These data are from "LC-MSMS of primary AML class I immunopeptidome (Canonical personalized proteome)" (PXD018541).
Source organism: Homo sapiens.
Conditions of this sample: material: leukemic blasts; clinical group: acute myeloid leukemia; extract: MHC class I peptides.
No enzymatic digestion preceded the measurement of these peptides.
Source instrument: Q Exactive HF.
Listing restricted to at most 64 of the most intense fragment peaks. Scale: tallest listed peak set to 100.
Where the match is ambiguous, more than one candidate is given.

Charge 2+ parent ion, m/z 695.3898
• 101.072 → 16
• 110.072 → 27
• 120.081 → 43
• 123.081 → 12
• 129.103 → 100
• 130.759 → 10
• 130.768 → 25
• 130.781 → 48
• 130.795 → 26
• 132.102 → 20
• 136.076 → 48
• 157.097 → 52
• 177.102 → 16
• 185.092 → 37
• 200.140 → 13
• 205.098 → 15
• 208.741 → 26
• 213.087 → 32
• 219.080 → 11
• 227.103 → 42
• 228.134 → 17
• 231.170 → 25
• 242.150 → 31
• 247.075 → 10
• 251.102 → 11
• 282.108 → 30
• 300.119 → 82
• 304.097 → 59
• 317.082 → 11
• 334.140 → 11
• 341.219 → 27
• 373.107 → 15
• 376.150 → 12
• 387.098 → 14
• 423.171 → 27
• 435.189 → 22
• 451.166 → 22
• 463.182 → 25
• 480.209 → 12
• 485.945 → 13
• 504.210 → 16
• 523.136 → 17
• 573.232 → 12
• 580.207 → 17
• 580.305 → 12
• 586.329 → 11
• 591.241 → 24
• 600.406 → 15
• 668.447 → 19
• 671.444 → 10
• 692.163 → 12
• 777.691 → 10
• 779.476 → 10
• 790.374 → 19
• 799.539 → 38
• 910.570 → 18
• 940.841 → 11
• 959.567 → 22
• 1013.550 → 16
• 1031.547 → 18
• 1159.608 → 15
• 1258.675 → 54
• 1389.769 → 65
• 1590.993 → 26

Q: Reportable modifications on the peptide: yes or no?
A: No, there is none to report.

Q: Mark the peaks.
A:
y1 132.102
y2 231.170
y5 600.406
y6 671.444
y7 799.539
b2 185.092
b3 300.119
b4 463.182
b5 591.241
b7 790.374
b9 1031.547
b10 1159.608
b10^2+ 580.305
b11 1258.675
y3-H2O 341.219
y8-NH3 910.570
b3-H2O 282.108
b5-H2O 573.232
a2 157.097
a4 435.189
precursor 1389.769
internal PDY 376.150
internal PDYQ 504.210
imm. Q 101.072
imm. Y 136.076

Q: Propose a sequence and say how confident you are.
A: SPDYQKAKLQVL [0.99]

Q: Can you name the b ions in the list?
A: b2, b3, b4, b5, b7, b9, b10 and b11.

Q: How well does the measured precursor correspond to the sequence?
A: From the calculated m/z, 695.3905, an error of -0.9 ppm follows.